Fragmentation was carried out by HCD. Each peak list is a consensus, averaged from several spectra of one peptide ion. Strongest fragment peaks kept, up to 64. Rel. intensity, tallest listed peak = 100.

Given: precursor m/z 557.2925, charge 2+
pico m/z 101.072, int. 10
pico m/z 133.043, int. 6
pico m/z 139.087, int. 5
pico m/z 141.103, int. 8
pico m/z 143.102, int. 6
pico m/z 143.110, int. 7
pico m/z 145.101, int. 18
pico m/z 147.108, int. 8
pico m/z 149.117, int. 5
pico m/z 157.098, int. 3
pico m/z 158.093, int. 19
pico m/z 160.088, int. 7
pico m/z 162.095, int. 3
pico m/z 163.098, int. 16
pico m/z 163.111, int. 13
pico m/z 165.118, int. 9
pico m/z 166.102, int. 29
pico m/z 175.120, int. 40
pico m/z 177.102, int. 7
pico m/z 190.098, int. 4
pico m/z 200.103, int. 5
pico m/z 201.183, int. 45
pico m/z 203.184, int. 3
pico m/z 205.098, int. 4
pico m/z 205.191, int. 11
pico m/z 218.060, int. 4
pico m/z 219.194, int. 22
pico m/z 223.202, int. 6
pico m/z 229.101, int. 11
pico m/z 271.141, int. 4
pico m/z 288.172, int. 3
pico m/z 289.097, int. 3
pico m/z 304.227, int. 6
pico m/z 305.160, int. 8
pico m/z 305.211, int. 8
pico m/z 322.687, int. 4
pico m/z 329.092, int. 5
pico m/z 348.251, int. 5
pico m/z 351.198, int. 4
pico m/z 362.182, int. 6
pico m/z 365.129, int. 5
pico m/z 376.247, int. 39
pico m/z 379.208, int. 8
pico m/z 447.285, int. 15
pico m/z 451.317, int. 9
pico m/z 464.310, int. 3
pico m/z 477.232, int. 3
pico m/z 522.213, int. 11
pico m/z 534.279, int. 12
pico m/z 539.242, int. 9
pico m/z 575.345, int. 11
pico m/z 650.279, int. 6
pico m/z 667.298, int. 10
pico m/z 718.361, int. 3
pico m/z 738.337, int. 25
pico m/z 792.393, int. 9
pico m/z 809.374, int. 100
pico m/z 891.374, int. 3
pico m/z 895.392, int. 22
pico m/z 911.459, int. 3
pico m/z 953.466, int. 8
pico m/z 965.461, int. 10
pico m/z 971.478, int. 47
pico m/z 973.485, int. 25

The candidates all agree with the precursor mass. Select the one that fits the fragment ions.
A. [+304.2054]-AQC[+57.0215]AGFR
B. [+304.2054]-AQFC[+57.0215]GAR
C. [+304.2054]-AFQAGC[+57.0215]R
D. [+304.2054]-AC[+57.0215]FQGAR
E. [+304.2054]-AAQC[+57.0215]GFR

Answer: E
For the b and y ions, the match counts are 5 for A, 3 for B, 3 for C, 3 for D and 9 for E.

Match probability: 0.99
Fragment annotation: 101.072 (immonium Q) | 133.043 (immonium C(cam)) | 158.093 (y1-NH3) | 175.120 (y1) | 305.160 (y2-NH3) | 305.211 (intact tag) | 348.251 (a1) | 362.182 (y3-NH3) | 365.129 (int C[+57.0215]GF) | 376.247 (b1) | 379.208 (y3) | 447.285 (b2) | 522.213 (y4-NH3) | 539.242 (y4) | 575.345 (b3) | 650.279 (y5-NH3) | 667.298 (y5) | 718.361 (b4-NH3) | 738.337 (y6) | 792.393 (b5)